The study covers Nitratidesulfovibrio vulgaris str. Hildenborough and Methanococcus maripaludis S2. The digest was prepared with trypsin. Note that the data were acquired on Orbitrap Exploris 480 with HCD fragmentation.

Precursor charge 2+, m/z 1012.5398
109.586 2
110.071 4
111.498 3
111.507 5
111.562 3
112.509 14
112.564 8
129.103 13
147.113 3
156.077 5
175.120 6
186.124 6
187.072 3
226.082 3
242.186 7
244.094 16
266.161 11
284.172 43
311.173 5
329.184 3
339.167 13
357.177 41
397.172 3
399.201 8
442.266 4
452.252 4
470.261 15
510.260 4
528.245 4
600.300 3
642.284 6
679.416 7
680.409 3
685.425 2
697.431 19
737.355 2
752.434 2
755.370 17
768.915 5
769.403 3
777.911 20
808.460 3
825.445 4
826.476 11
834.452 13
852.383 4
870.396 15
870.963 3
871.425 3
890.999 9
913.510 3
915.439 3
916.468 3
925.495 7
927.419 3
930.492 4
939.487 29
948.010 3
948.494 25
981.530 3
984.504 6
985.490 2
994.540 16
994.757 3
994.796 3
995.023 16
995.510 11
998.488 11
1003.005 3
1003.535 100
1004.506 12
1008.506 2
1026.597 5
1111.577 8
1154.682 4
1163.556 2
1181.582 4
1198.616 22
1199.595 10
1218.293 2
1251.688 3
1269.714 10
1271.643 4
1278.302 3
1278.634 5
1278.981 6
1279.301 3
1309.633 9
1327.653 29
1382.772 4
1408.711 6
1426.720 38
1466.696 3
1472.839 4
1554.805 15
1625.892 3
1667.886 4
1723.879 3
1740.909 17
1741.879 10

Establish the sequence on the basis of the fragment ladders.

The precursor appears at m/z 1012.5398 with charge 2+; its neutral mass is 2023.065 Da.

Beginning at water plus a proton (19.018), read the y ions from the C-terminus:
y1 147.113: +128.095 = K
y2 284.172: +137.059 = H
y3 399.201: +115.029 = D
y4 528.245: +129.044 = E
y5 642.284: +114.039 = N
y6 755.370: +113.086 = L/I
y7 870.396: +115.026 = D
y8 998.488: +128.092 = K
y9 1111.577: +113.089 = L/I
y10 1198.616: +87.039 = S
y11 1327.653: +129.037 = E
y12 1426.720: +99.067 = V
y13 1554.805: +128.085 = K
y14 1667.886: +113.081 = L/I
What is left from the last y ion to MH+: 356.19 = residues not identified by this step

Here is the b series, read from the N-terminus and starting from a proton (1.007):
b2 244.094: +243.087 = a gap that may be D + Q, or E + N, or G + W (this step gives no order)
b3 357.177: +113.083 = L/I
b4 470.261: +113.084 = L/I
b6 697.431: +227.170 = a gap that may be K + V (this step gives no order)
b7 826.476: +129.045 = E
b8 913.510: +87.034 = S
b9 1026.597: +113.087 = L/I
b10 1154.682: +128.085 = K
b11 1269.714: +115.032 = D
b? 1625.892: +356.178 = residues not identified by this step
b? 1740.909: +115.017 = D
From: last b ion; to: whole peptide (MH+ - H2O); difference: 265.15 = a gap that may be H + K (this step gives no order)

These singly charged ions give only part of the sequence: [243.087]LLKVESLKDLNEDHK. Any L could be I.

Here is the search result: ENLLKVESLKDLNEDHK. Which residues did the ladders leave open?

243.087 = EN (calculated 243.086)
Calculated mass 2023.059 Da; observed 2023.065 Da.

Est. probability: 0.99
Ion assignments: imm(H) (110.071) | y1-H2O+ (129.103) | y1+ (147.113) | b2-H2O+ (226.082) | LK internal (242.186) | b2+ (244.094) | y2-H2O+ (266.161) | y2+ (284.172) | a3+ (329.184) | b3-H2O+ (339.167) | b3+ (357.177) | y3+ (399.201) | a4+ (442.266) | b4-H2O+ (452.252) | b4+ (470.261) | y4+ (528.245) | y5+ (642.284) | b6-H2O+ (679.416) | b6-NH3+ (680.409) | b6+ (697.431) | y6-H2O+ (737.355) | y6+ (755.370) | y13-H2O++ (768.915) | y13-NH3++ (769.403) | y13++ (777.911) | b7-H2O+ (808.460) | y14-H2O++ (825.445) | b7+ (826.476) | y14++ (834.452) | y7-H2O+ (852.383) | y7+ (870.396) | b15++ (870.963) | y15++ (890.999) | b8+ (913.510) | b16-H2O++ (930.492) | b16++ (939.487) | y16++ (948.010) | y8+ (998.488) | precursor-H2O++ (1003.535) | b9+ (1026.597) | y9+ (1111.577) | b10+ (1154.682) | y10-NH3+ (1181.582) | y10+ (1198.616) | b11-H2O+ (1251.688) | b11+ (1269.714) | y11-H2O+ (1309.633) | y11+ (1327.653) | b12+ (1382.772) | y12-H2O+ (1408.711) | y12+ (1426.720) | y13+ (1554.805) | b14+ (1625.892) | y14+ (1667.886) | b15-NH3+ (1723.879) | b15+ (1740.909)